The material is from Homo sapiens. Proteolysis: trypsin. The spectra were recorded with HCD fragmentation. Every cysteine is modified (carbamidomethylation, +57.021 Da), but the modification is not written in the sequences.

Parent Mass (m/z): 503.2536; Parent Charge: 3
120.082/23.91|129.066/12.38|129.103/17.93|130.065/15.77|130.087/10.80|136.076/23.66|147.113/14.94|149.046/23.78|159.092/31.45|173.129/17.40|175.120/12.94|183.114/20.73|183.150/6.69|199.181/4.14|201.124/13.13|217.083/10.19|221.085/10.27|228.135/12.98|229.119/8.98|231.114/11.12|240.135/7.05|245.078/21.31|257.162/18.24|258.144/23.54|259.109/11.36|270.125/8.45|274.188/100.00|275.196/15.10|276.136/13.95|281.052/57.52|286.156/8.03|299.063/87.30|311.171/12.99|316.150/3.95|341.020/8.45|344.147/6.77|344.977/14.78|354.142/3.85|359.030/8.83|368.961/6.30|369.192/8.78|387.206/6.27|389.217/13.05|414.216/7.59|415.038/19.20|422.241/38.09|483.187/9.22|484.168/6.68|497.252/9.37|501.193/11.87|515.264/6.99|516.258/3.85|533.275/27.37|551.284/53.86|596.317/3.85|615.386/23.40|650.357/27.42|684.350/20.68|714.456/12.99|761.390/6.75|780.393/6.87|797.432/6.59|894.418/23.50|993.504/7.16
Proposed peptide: GAVWTVDEVEFQK, 99%
Calculated mass: 1506.7355 Da | Precursor error: +2.3 ppm | Bonds covered: 9 of 12 | Observed mass: 1506.739 Da | Residues the ladder does not order: G1-A2, D7-E8, F11-Q12
Fragment annotation: 120.082: immonium F, 129.066: b2, 129.103: y1-H2O, 130.087: y1-NH3, 147.113: y1, 159.092: immonium W, 228.135: b3, 257.162: y2-H2O, 258.144: y2-NH3, 316.150: int TVD, 344.147: int VDE, 369.192: int VWT-H2O, 387.206: int VWT, 414.216: b4, 422.241: y3, 497.252: y8^2, 515.264: b5, 533.275: y4-H2O, 551.284: y4, 596.317: b6-H2O, 650.357: y5, 761.390: y6-H2O, 894.418: y7